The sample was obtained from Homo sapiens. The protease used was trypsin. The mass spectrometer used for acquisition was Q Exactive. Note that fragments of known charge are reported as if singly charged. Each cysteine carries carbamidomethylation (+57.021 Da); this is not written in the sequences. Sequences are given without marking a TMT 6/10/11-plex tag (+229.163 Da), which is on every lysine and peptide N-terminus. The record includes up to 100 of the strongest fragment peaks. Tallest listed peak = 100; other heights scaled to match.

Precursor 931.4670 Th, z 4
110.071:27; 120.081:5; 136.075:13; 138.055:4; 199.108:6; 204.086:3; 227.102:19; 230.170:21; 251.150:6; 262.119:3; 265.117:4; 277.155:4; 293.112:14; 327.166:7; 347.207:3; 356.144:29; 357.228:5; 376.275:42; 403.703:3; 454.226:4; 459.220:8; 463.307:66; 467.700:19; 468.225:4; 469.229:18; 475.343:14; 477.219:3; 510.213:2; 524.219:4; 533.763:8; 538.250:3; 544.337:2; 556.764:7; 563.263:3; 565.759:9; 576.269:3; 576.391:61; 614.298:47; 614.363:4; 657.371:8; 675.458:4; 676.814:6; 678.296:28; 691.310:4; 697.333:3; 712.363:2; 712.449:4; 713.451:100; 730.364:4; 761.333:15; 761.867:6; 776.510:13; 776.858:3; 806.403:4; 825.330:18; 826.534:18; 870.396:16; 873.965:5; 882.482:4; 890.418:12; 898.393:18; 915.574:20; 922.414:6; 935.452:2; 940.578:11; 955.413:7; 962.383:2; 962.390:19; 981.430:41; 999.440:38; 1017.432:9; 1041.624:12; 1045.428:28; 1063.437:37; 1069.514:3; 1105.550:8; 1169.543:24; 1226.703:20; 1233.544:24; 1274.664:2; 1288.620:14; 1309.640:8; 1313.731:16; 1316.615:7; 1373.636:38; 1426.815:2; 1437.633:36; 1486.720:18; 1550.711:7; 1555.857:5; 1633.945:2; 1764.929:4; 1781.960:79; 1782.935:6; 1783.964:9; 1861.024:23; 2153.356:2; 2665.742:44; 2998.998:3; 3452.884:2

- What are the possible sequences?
  1. M[+15.9949]GEDM[+15.9949]HTIGFGIYEVPEELSGQTNIHLSK: 99%

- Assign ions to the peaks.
  imm. H = 110.07, imm. F = 120.08, imm. Y = 136.08, internal PE-CO = 199.11, internal PE = 227.10, intact tag = 230.17, internal IH = 251.15, internal GFG = 262.12, internal YE-CO = 265.12, internal IY = 277.16, internal YE = 293.11, internal PEE = 356.14, y_4++ = 357.23, y_1 = 376.28, y_2 = 463.31, internal PEEL = 469.23, b_3 = 563.26, y_3 = 576.39, b_4-CH4SO = 614.30, y_10++ = 657.37, b_4 = 678.30, y_4 = 713.45, b_5-CH4SO = 761.33, b_5 = 825.33, y_5 = 826.53, y_14-H2O++ = 882.48, b_6-CH4SO = 898.39, y_6 = 940.58, b_6 = 962.39, b_7-CH4SO = 999.44, y_7 = 1041.62, b_7-H2O = 1045.43, b_7 = 1063.44, b_9-CH4SO = 1169.54, y_9 = 1226.70, b_9 = 1233.54, y_10 = 1313.73, b_10-CH4SO = 1316.62, b_11-CH4SO = 1373.64, y_11 = 1426.82, b_11 = 1437.63, b_12-CH4SO = 1486.72, b_12 = 1550.71, y_12 = 1555.86, y_14-NH3 = 1764.93, y_14 = 1781.96

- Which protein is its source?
  Calpain-2 catalytic subunit (CAPN2, P17655), residues 422 to 450.

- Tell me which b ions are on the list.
  b3, b4, b5, b6, b7, b9, b11 and b12.